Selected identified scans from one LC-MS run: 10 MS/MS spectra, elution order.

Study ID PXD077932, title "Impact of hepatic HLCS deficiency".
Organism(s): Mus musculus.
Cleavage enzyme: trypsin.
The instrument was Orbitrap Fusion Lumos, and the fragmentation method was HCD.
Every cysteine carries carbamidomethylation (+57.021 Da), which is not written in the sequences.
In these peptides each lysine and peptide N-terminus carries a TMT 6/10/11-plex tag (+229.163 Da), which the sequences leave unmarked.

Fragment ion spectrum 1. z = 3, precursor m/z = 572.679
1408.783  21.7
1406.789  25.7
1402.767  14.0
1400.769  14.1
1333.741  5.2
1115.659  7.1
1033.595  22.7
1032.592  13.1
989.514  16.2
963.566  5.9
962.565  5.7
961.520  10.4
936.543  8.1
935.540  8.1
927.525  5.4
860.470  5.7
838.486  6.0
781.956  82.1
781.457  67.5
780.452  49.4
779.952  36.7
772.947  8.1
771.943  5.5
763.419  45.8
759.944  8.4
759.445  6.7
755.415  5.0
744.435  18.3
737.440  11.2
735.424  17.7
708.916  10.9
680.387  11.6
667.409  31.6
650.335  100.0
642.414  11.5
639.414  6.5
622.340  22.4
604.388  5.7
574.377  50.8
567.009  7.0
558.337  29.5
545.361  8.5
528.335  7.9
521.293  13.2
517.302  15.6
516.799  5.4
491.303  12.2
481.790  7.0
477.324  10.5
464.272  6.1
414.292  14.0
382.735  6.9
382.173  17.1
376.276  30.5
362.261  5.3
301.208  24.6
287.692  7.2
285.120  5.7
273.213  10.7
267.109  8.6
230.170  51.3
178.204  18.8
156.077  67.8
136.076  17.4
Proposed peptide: ALNRPPTYPTK
Certainty: 0.99
Assignments: [(376.276, "y1"), (477.324, "y2"), (574.377, "y3"), (287.692, "y3++"), (737.440, "y4"), (838.486, "y5"), (935.540, "y6"), (1032.592, "y7"), (516.799, "y7++"), (301.208, "b1"), (414.292, "b2"), (528.335, "b3"), (667.409, "b4-NH3"), (382.735, "b5-NH3++"), (962.565, "b7-NH3"), (481.790, "b7-NH3++"), (273.213, "a1"), (567.009, "prec-NH3+++"), (136.076, "imm(Y)"), (230.170, "whole tag"), (936.543, "y6 isotope"), (963.566, "b7-NH3 isotope")]

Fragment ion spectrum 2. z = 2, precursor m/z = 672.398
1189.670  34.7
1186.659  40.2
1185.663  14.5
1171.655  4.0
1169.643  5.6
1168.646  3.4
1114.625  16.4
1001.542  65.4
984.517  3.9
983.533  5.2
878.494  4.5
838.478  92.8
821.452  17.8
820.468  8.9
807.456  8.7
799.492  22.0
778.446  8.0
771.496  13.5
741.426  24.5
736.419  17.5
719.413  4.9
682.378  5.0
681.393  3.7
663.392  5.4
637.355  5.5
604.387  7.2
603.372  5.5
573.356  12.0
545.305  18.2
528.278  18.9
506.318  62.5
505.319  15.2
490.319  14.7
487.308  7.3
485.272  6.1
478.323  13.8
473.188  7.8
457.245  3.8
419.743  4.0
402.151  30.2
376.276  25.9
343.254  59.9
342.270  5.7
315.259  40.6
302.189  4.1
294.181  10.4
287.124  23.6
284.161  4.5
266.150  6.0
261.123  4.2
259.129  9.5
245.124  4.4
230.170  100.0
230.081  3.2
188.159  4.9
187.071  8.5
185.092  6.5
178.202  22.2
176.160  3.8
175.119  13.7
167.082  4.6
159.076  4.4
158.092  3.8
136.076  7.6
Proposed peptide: IYPPVPSVSR
Certainty: 0.99
Assignments: [(175.119, "y1"), (545.305, "y5"), (741.426, "y7"), (838.478, "y8"), (419.743, "y8++"), (1001.542, "y9"), (343.254, "b1"), (506.318, "b2"), (603.372, "b3"), (799.492, "b5"), (158.092, "y1-NH3"), (245.124, "y2-NH3"), (528.278, "y5-NH3"), (820.468, "y8-H2O"), (821.452, "y8-NH3"), (983.533, "y9-H2O"), (984.517, "y9-NH3"), (315.259, "a1"), (478.323, "a2"), (771.496, "a5"), (663.392, "prec-H2O++"), (167.082, "internal-PS-H2O"), (185.092, "internal-PS"), (261.123, "internal-YP"), (266.150, "internal-VPS-H2O"), (284.161, "internal-VPS"), (294.181, "internal-PPV"), (457.245, "internal-YPPV"), (136.076, "imm(Y)"), (230.170, "whole tag")]

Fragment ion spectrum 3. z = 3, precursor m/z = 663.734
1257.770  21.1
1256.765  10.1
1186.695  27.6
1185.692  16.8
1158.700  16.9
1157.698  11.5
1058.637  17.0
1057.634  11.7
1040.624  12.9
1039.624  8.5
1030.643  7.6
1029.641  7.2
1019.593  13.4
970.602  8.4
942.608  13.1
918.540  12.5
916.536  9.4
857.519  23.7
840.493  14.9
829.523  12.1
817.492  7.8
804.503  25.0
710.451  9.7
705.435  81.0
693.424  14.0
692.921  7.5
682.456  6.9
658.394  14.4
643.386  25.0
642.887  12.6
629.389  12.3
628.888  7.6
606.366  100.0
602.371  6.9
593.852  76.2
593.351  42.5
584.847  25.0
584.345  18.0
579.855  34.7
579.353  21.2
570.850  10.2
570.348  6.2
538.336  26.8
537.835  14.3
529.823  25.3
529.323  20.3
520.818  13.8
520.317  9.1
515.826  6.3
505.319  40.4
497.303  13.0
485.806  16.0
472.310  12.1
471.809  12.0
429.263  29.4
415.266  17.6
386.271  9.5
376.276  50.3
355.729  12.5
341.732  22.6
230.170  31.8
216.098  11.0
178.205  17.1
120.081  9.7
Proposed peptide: RQPVFISQVVTEK
Certainty: 0.99
Assignments: [(376.276, "y1"), (505.319, "y2"), (606.366, "y3"), (705.435, "y4"), (804.503, "y5"), (1019.593, "y7"), (386.271, "b1"), (710.451, "b4"), (355.729, "b4++"), (857.519, "b5"), (429.263, "b5++"), (970.602, "b6"), (485.806, "b6++"), (1057.634, "b7"), (529.323, "b7++"), (1185.692, "b8"), (593.351, "b8++"), (642.887, "b9++"), (497.303, "b2-NH3"), (693.424, "b4-NH3"), (840.493, "b5-NH3"), (1039.624, "b7-H2O"), (520.317, "b7-H2O++"), (584.345, "b8-H2O++"), (682.456, "a4"), (829.523, "a5"), (942.608, "a6"), (1029.641, "a7"), (1157.698, "a8"), (216.098, "internal-SQ"), (120.081, "imm(F)"), (230.170, "whole tag"), (529.823, "b7++ isotope"), (584.847, "b8-H2O++ isotope"), (1030.643, "a7 isotope")]

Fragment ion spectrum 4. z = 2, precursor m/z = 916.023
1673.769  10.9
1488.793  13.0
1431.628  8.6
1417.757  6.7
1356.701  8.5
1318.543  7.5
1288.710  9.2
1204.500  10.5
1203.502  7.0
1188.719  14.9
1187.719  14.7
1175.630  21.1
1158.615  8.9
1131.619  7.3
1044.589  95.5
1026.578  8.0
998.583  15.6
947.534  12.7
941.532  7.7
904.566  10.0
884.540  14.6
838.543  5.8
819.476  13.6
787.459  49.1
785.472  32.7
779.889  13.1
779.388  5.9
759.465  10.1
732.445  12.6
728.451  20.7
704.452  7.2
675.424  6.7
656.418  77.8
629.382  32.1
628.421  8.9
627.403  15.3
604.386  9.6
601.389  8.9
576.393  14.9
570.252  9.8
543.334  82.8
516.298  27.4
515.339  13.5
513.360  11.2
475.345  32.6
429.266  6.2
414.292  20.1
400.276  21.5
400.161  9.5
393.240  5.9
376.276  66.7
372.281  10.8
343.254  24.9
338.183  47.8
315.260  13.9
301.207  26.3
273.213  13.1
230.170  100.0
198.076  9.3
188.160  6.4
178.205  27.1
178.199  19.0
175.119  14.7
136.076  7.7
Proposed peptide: IAELMPGASGAEVK
Certainty: 0.99
Assignments: [(376.276, "y1"), (475.345, "y2"), (604.386, "y3"), (675.424, "y4"), (732.445, "y5"), (819.476, "y6"), (947.534, "y8"), (1044.589, "y9"), (1175.630, "y10"), (1288.710, "y11"), (1417.757, "y12"), (1488.793, "y13"), (343.254, "b1"), (414.292, "b2"), (543.334, "b3"), (656.418, "b4"), (787.459, "b5"), (941.532, "b7"), (1356.701, "b12"), (1026.578, "y9-H2O"), (315.260, "a1"), (515.339, "a3"), (628.421, "a4"), (759.465, "a5"), (230.170, "whole tag")]
Looks chimeric with: AGASIVGVNCHFDPSVSLQTVK, 3+, precursor 915.50. Ions: b3 429.266, b4 516.298, y3 576.393, b5 629.382, y4 704.452, b6 728.451, b7 785.472, b8 884.540, y6 904.566, b9 998.583, b10 1158.615, y9 1187.719

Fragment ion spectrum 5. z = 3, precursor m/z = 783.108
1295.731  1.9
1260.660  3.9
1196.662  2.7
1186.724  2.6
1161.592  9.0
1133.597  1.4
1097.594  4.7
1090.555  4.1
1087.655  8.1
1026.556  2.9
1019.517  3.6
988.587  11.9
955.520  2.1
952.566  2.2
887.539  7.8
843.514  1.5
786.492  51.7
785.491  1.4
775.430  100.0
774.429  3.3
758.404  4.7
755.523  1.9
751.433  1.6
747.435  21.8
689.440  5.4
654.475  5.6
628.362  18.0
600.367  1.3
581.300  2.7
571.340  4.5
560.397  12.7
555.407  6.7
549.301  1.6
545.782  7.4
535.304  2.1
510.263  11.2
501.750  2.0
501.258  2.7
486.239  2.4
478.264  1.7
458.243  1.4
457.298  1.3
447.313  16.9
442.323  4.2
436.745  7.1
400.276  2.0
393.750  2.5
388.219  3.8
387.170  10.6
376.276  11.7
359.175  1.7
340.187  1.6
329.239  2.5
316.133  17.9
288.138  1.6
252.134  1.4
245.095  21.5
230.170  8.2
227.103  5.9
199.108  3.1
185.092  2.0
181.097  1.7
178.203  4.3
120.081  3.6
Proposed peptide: GIGNGFPM(+15.99)AAVVTTPEIAK
Certainty: 0.99
Assignments: [(376.276, "y1"), (447.313, "y2"), (560.397, "y3"), (689.440, "y4"), (786.492, "y5"), (393.750, "y5++"), (887.539, "y6"), (988.587, "y7"), (1087.655, "y8"), (1186.724, "y9"), (400.276, "b2"), (457.298, "b3"), (571.340, "b4"), (628.362, "b5"), (775.430, "b6"), (1019.517, "b8"), (1090.555, "b9"), (1161.592, "b10"), (1260.660, "b11"), (758.404, "b6-NH3"), (955.520, "b8-CH4SO"), (1026.556, "b9-CH4SO"), (1097.594, "b10-CH4SO"), (1196.662, "b11-CH4SO"), (1295.731, "b12-CH4SO"), (600.367, "a5"), (747.435, "a6"), (1133.597, "a10"), (181.097, "internal-TP-H2O"), (199.108, "internal-TP"), (227.103, "internal-PE"), (245.095, "internal-PM(+15.99)"), (316.133, "internal-PM(+15.99)A"), (340.187, "internal-PEI"), (387.170, "internal-PM(+15.99)AA"), (486.239, "internal-PM(+15.99)AAV"), (120.081, "imm(F)"), (230.170, "whole tag")]

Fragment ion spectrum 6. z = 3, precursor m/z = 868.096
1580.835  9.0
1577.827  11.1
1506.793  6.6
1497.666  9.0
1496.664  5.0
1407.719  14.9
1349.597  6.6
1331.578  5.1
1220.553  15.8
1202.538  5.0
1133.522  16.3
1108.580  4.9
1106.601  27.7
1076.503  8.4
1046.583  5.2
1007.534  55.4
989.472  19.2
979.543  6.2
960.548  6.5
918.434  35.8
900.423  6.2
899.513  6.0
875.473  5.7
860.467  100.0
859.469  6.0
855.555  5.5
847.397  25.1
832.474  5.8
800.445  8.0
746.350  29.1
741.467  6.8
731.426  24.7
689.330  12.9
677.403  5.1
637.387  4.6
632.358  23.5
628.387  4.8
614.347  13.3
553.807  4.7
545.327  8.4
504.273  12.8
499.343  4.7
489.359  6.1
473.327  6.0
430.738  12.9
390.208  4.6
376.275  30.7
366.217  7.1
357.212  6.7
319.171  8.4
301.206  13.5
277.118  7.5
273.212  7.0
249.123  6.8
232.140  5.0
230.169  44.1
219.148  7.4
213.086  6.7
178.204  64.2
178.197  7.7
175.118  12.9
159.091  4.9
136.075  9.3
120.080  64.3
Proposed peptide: APFSVEFVFESGSAATGGNQASGR
Certainty: 0.99
Assignments: [(175.118, "y1"), (232.140, "y2"), (319.171, "y3"), (390.208, "y4"), (689.330, "y7"), (746.350, "y8"), (847.397, "y9"), (918.434, "y10"), (989.472, "y11"), (1076.503, "y12"), (1133.522, "y13"), (1220.553, "y14"), (1349.597, "y15"), (1496.664, "y16"), (301.206, "b1"), (545.327, "b3"), (632.358, "b4"), (731.426, "b5"), (860.467, "b6"), (1007.534, "b7"), (1106.601, "b8"), (900.423, "y10-H2O"), (1202.538, "y14-H2O"), (1331.578, "y15-H2O"), (614.347, "b4-H2O"), (273.212, "a1"), (832.474, "a6"), (979.543, "a7"), (249.123, "internal-EF-CO"), (277.118, "internal-EF"), (120.080, "imm(F)"), (230.169, "whole tag"), (1497.666, "y16 isotope")]

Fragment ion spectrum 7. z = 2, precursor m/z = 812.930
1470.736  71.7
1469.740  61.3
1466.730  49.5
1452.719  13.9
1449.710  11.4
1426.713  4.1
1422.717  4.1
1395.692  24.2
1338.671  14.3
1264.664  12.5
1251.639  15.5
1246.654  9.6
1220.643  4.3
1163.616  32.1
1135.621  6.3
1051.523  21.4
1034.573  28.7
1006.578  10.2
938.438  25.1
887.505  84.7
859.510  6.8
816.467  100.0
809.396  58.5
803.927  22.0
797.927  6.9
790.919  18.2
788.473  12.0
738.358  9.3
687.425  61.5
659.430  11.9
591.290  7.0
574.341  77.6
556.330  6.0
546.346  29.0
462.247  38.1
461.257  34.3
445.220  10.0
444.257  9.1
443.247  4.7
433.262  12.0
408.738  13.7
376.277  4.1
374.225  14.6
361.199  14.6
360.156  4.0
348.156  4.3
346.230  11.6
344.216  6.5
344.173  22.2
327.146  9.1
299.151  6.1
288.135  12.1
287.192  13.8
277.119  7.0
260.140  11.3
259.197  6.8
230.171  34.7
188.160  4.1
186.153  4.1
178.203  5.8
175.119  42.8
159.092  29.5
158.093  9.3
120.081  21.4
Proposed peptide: GSSLIEAFETWR
Certainty: 0.99
Assignments: [(175.119, "y1"), (361.199, "y2"), (462.247, "y3"), (591.290, "y4"), (738.358, "y5"), (809.396, "y6"), (938.438, "y7"), (1051.523, "y8"), (1251.639, "y10"), (1338.671, "y11"), (287.192, "b1"), (374.225, "b2"), (461.257, "b3"), (574.341, "b4"), (687.425, "b5"), (816.467, "b6"), (887.505, "b7"), (1034.573, "b8"), (1163.616, "b9"), (1264.664, "b10"), (158.093, "y1-NH3"), (344.173, "y2-NH3"), (445.220, "y3-NH3"), (443.247, "b3-H2O"), (556.330, "b4-H2O"), (1246.654, "b10-H2O"), (259.197, "a1"), (346.230, "a2"), (433.262, "a3"), (546.346, "a4"), (659.430, "a5"), (788.473, "a6"), (859.510, "a7"), (1006.578, "a8"), (1135.621, "a9"), (803.927, "prec-H2O++"), (260.140, "internal-TW-CO"), (277.119, "internal-FE"), (288.135, "internal-TW"), (348.156, "internal-EAF"), (120.081, "imm(F)"), (159.092, "imm(W)"), (230.171, "whole tag")]

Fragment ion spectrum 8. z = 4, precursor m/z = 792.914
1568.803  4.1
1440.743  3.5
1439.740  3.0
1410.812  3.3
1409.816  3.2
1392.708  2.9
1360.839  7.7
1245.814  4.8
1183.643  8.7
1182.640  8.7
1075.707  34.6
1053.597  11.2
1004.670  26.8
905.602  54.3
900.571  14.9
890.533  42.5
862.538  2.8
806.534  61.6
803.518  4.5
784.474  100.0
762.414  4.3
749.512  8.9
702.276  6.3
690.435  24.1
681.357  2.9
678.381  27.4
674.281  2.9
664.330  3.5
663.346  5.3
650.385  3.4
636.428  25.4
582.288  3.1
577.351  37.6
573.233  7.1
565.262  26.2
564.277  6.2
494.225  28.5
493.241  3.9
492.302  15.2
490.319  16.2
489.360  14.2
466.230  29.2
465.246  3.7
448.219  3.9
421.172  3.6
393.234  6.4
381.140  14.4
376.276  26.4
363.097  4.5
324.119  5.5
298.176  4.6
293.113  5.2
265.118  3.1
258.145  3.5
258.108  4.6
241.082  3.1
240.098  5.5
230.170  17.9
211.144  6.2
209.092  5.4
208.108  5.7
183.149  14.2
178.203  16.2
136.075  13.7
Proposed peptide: YVWLVYEQEQPLSCDEPILSNK
Certainty: 0.99
Assignments: [(376.276, "y1"), (490.319, "y2"), (577.351, "y3"), (690.435, "y4"), (803.518, "y5"), (900.571, "y6"), (393.234, "b1"), (492.302, "b2"), (678.381, "b3"), (890.533, "b5"), (1053.597, "b6"), (1182.640, "b7"), (1439.740, "b9"), (650.385, "a3"), (862.538, "a5"), (298.176, "internal-PLS"), (363.097, "internal-SCD"), (421.172, "internal-YEQ"), (573.233, "internal-PLSCD"), (702.276, "internal-PLSCDE"), (136.075, "imm(Y)"), (230.170, "whole tag"), (1183.643, "b7 isotope"), (1440.743, "b9 isotope")]

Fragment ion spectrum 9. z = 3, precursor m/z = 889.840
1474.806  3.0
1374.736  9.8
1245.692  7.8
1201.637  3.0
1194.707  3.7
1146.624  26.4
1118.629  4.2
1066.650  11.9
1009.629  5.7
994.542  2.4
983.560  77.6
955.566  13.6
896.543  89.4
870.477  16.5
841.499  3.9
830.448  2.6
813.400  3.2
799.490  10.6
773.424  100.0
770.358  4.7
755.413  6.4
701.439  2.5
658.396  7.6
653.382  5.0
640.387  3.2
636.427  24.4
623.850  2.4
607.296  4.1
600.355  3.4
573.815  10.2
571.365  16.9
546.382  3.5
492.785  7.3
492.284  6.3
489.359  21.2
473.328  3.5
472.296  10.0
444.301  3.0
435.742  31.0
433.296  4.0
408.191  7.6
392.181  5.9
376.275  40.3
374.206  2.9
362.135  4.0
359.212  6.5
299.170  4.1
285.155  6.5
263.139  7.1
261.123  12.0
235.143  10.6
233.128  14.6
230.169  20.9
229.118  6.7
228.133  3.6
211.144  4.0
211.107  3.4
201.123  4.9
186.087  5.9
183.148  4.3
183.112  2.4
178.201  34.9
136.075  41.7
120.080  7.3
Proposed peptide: EIVSDPIYVEVQGLPYFIK
Certainty: 0.99
Assignments: [(376.275, "y1"), (489.359, "y2"), (636.427, "y3"), (799.490, "y4"), (896.543, "y5"), (1009.629, "y6"), (1066.650, "y7"), (1194.707, "y8"), (359.212, "b1"), (472.296, "b2"), (571.365, "b3"), (658.396, "b4"), (773.424, "b5"), (870.477, "b6"), (983.560, "b7"), (1146.624, "b8"), (1245.692, "b9"), (1374.736, "b10"), (640.387, "b4-H2O"), (755.413, "b5-H2O"), (444.301, "a2"), (955.566, "a7"), (1118.629, "a8"), (183.148, "internal-PI-CO"), (186.087, "internal-QG"), (201.123, "internal-VE-CO"), (211.107, "internal-VE-H2O"), (211.144, "internal-PI"), (228.133, "internal-VQ"), (229.118, "internal-VE"), (233.128, "internal-PY-CO"), (235.143, "internal-YV-CO"), (261.123, "internal-PY"), (263.139, "internal-YV"), (285.155, "internal-VQG"), (299.170, "internal-QGL"), (374.206, "internal-PIY"), (392.181, "internal-YVE"), (408.191, "internal-PYF"), (120.080, "imm(F)"), (136.075, "imm(Y)"), (230.169, "whole tag")]

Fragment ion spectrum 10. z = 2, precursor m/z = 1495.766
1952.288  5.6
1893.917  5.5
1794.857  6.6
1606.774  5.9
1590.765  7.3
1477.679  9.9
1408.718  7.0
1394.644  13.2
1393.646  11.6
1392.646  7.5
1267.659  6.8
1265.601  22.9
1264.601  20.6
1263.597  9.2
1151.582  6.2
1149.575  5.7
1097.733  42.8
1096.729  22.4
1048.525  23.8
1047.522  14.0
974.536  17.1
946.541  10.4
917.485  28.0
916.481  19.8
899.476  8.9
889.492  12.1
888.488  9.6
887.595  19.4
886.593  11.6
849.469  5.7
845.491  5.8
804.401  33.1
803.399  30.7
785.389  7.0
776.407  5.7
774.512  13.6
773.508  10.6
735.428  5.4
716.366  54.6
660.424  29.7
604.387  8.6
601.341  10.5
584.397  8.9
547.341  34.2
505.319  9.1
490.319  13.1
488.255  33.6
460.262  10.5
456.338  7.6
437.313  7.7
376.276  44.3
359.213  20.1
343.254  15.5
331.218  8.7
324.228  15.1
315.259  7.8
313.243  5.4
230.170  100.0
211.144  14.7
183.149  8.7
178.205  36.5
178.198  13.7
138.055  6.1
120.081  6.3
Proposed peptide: ILQSSSEVGYDAMLGDFVNMVEK
Certainty: 0.90
Assignments: [(376.276, "y1"), (505.319, "y2"), (604.387, "y3"), (735.428, "y4"), (849.469, "y5"), (1267.659, "y9"), (343.254, "b1"), (456.338, "b2"), (584.397, "b3"), (845.491, "b6"), (974.536, "b7"), (1408.718, "b11"), (315.259, "a1"), (946.541, "a7"), (120.081, "imm(F)"), (230.170, "whole tag")]